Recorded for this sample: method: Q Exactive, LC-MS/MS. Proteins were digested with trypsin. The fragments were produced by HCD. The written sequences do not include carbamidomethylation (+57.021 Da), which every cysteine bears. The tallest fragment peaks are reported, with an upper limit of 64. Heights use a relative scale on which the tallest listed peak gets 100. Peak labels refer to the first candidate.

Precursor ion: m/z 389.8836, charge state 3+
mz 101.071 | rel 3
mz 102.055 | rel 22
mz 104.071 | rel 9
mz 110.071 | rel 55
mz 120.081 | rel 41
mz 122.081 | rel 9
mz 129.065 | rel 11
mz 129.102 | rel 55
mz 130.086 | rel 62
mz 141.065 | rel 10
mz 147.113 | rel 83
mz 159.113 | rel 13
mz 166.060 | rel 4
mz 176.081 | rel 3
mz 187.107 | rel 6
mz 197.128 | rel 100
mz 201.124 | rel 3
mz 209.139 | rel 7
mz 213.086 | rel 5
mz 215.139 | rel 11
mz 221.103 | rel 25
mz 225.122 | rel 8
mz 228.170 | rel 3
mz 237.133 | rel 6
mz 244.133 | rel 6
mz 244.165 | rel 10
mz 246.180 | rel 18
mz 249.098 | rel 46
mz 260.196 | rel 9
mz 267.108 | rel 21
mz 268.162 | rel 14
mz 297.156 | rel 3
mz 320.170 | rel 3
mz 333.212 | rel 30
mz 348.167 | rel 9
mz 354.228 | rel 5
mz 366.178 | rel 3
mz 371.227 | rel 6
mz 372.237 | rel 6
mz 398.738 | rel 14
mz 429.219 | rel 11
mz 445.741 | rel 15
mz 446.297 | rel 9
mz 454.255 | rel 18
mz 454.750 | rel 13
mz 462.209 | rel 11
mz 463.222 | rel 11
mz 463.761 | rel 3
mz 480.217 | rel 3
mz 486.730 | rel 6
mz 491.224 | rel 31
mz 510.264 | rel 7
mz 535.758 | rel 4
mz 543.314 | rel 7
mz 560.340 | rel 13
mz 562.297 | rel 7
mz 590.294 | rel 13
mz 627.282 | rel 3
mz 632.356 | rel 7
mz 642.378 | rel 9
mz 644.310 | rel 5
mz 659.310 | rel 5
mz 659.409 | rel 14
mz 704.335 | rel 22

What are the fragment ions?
{"147.113": "y1", "246.180": "y2", "333.212": "y3", "446.297": "y4", "560.340": "y5", "659.409": "y6", "398.738": "y7++", "129.102": "y1-H2O", "130.086": "y1-NH3", "228.170": "y2-H2O", "543.314": "y5-NH3", "642.378": "y6-NH3", "454.255": "y8-H2O++", "454.750": "y8-NH3++", "225.122": "b2-H2O", "491.224": "b4-H2O", "590.294": "b5-H2O", "704.335": "b6-H2O", "102.055": "a1", "215.139": "a2", "159.113": "SV-CO internal", "187.107": "SV internal", "201.124": "LS internal", "209.139": "HV-CO internal", "237.133": "HV internal", "249.098": "EH-H2O internal", "267.108": "EH internal", "348.167": "EHV-H2O internal", "366.178": "EHV internal", "480.217": "EHVN internal", "110.071": "imm H"}

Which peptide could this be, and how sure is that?
ELEHVNLSVK
Match confidence: 99%